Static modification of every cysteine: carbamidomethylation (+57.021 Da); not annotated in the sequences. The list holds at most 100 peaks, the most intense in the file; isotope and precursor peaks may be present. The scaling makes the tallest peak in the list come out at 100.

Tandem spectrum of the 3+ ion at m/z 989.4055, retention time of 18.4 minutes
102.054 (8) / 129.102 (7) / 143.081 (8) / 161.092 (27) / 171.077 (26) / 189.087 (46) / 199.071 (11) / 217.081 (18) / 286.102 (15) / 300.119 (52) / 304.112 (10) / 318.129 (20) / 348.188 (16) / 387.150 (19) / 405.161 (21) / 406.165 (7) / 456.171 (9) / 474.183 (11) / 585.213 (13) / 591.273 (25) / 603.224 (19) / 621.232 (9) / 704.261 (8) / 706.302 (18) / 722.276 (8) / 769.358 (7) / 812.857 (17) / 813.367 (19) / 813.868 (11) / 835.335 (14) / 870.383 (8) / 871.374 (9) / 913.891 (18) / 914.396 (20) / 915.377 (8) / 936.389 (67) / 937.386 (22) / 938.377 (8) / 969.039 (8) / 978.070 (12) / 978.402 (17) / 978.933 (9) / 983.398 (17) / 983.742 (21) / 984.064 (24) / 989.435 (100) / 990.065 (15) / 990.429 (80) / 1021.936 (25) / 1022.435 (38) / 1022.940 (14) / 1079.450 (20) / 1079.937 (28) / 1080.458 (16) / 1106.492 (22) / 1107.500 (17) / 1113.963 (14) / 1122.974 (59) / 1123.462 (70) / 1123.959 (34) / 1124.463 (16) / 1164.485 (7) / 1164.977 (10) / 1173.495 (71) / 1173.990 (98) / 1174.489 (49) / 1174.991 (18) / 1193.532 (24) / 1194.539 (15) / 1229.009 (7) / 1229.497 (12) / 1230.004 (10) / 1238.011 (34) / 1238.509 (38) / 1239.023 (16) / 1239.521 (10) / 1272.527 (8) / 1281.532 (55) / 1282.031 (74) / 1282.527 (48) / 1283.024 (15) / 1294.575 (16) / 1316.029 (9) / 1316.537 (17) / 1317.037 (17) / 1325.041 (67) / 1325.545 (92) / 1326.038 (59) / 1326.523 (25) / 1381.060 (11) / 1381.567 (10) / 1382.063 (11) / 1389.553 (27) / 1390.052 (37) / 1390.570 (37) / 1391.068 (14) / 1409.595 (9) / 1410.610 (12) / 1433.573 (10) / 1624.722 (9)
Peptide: TSESSETSDSESDSKDTSGITEDNENSK
Probability correct: 0.99
Not ruled out: n/a
PTMs: none
Molecular formula: C112H180N32O62
Error: +1.0 ppm
Share of listed intensity explained: 73%
Measured neutral mass: 2965.195 Da
Residues whose order the peaks leave open: T1-S2, S10-E11, G19-I20, N24-E25, N26-K28
Annotation: {"102.054": "E immonium", "129.102": "y1-H2O", "161.092": "a2", "171.077": "b2-H2O", "189.087": "b2", "199.071": "int SE-H2O", "217.081": "int SE", "286.102": "int SES-H2O", "300.119": "b3-H2O", "304.112": "int SES", "318.129": "b3", "348.188": "y3", "387.150": "b4-H2O", "405.161": "b4", "406.165": "b4 iso1", "474.183": "b5-H2O", "591.273": "y5", "603.224": "b6-H2O", "621.232": "b6", "704.261": "b7-H2O", "706.302": "y6", "722.276": "b7", "769.358": "y14^2+", "812.857": "y15^2+", "835.335": "y7", "870.383": "y16^2+", "913.891": "y17^2+", "914.396": "y17^2+ iso1", "936.389": "y8", "937.386": "y8 iso1", "983.398": "precursor-H2O^3+", "1021.936": "y19^2+", "1022.435": "y19^2+ iso1", "1022.940": "y19^2+ iso2", "1079.450": "y20^2+", "1106.492": "y10", "1107.500": "y10 iso1", "1113.963": "y21-H2O^2+", "1122.974": "y21^2+", "1164.485": "y22-H2O^2+", "1164.977": "y22-H2O^2+ iso1", "1173.495": "y22^2+", "1173.990": "y22^2+ iso1", "1174.489": "y22^2+ iso2", "1174.991": "y22^2+ iso3", "1193.532": "y11", "1194.539": "y11 iso1", "1229.009": "y23-H2O^2+", "1238.011": "y23^2+", "1238.509": "y23^2+ iso1", "1272.527": "y24-H2O^2+", "1281.532": "y24^2+", "1282.031": "y24^2+ iso1", "1282.527": "y24^2+ iso2", "1283.024": "y24^2+ iso3", "1294.575": "y12", "1316.029": "y25-H2O^2+", "1316.537": "y25-NH3^2+", "1317.037": "y25-NH3^2+ iso1", "1325.041": "y25^2+", "1325.545": "y25^2+ iso1", "1326.038": "y25^2+ iso2", "1381.060": "y26-NH3^2+", "1381.567": "y26-NH3^2+ iso1", "1382.063": "y26-NH3^2+ iso2", "1389.553": "y26^2+", "1390.052": "y26^2+ iso1", "1409.595": "y13", "1410.610": "y13 iso1", "1624.722": "y15"}

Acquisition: Sample details: run type: standard. Fragmented using HCD. Sample: chemically synthesised peptides.